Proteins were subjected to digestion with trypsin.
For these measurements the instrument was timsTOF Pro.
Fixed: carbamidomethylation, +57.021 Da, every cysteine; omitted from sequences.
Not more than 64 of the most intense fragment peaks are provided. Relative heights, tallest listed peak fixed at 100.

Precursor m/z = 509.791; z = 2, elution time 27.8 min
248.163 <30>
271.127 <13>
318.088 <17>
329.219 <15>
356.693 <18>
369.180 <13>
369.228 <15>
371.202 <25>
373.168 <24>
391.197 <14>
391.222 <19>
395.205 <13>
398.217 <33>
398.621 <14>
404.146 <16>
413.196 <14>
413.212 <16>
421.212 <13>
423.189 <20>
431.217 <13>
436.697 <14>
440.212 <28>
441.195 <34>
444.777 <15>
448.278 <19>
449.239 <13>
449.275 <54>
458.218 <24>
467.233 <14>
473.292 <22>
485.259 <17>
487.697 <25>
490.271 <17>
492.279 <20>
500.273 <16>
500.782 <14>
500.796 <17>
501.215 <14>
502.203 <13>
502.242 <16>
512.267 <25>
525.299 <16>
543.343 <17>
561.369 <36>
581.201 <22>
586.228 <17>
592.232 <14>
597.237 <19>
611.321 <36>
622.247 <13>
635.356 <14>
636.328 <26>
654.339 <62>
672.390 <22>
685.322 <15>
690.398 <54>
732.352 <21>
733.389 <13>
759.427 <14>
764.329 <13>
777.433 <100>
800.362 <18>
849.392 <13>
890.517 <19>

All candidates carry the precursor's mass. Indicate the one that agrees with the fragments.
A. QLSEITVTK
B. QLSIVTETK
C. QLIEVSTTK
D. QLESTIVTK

A; QLSEITVTK.

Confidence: secure
Fragment annotation:
ion	m/z
y2	248.163
y3-H2O	329.219
b4-H2O	440.212
b4-NH3	441.195
y4	448.278
b4	458.218
precursor-H2O++	500.782
y5-H2O	543.343
y5	561.369
b6-H2O	654.339
y6-H2O	672.390
y6	690.398
y7-H2O	759.427
y7	777.433
y8	890.517